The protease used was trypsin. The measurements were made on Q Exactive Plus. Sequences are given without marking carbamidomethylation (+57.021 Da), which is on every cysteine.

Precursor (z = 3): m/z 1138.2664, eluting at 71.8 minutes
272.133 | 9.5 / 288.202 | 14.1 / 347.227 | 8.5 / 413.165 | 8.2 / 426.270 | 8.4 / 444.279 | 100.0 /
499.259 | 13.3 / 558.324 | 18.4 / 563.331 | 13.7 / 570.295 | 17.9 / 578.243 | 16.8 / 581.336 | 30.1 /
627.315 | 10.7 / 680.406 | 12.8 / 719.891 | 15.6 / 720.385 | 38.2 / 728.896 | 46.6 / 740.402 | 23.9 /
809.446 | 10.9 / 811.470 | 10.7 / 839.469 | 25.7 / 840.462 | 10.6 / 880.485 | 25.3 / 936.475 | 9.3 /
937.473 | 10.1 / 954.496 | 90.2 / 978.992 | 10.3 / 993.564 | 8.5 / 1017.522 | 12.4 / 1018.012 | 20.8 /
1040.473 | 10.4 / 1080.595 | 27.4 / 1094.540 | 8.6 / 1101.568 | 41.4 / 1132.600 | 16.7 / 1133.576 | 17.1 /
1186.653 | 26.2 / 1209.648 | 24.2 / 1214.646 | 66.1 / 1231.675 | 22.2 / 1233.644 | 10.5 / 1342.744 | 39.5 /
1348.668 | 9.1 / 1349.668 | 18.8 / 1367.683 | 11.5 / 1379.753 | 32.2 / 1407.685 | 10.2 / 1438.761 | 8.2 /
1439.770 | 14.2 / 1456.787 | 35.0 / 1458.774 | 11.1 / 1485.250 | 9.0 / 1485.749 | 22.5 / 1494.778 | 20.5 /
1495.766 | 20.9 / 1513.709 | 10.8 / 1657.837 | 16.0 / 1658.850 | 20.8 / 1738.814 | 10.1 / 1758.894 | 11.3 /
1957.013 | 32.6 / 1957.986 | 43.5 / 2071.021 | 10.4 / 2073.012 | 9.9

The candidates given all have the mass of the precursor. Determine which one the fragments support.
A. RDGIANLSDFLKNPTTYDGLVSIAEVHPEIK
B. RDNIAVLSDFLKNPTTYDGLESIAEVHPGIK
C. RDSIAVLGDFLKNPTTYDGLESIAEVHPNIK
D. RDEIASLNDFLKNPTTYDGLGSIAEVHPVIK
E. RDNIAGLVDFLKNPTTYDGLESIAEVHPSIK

Answer: E (RDNIAGLVDFLKNPTTYDGLESIAEVHPSIK). b and y ion matches: 4 for A, 3 for B, 1 for C, 1 for D and 29 for E.

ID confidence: very strong
Peak labels: 272.133: b2, 347.227: y3, 426.270: y4-H2O, 444.279: y4, 499.259: b4, 563.331: y5-H2O, 570.295: b5, 578.243: internal PTTYD, 581.336: y5, 627.315: b6, 680.406: y6, 719.891: b13-H2O^2+, 720.385: b13-NH3^2+, 728.896: b13^2+, 740.402: b7, 809.446: y7, 811.470: a8, 839.469: b8, 880.485: y8, 936.475: b9-H2O, 937.473: b9-NH3, 954.496: b9, 978.992: y18^2+, 993.564: y9, 1017.522: b18^2+, 1080.595: y10, 1101.568: b10, 1186.653: a11, 1209.648: y11, 1214.646: b11, 1342.744: b12, 1379.753: y13, 1438.761: b13-H2O, 1439.770: b13-NH3, 1456.787: b13, 1485.250: b27^2+, 1485.749: b27^2+ isotope, 1494.778: y14, 1657.837: y15, 1658.850: y15 isotope, 1758.894: y16, 2071.021: y19, 2073.012: b19-H2O